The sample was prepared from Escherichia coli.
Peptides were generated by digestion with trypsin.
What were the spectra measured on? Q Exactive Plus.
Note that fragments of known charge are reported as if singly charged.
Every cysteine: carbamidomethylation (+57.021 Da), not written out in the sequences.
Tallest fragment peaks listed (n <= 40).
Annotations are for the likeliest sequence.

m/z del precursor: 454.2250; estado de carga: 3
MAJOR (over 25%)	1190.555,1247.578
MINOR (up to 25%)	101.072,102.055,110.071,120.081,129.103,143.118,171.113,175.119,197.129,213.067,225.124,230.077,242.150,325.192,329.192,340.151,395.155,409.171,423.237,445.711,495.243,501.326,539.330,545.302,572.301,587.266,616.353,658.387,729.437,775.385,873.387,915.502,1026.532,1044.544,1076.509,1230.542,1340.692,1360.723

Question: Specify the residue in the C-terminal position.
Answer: R (arginine).

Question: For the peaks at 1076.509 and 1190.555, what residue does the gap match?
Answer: The separation is 114.046, consistent with asparagine (N) at residue mass 114.043.

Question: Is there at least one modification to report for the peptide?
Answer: No modification to report.

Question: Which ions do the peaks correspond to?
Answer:
ion	m/z
y1	175.12
y5	775.39
y6++	445.71
y7++	495.24
y8	1076.51
y9	1190.56
y10	1247.58
b2	171.11
y6-NH3	873.39
y9-NH3++	587.27
y10-NH3	1230.54
a2	143.12
imm E	102.06

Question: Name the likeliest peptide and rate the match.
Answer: LGNSVDWERER
Estimated probability: 0.99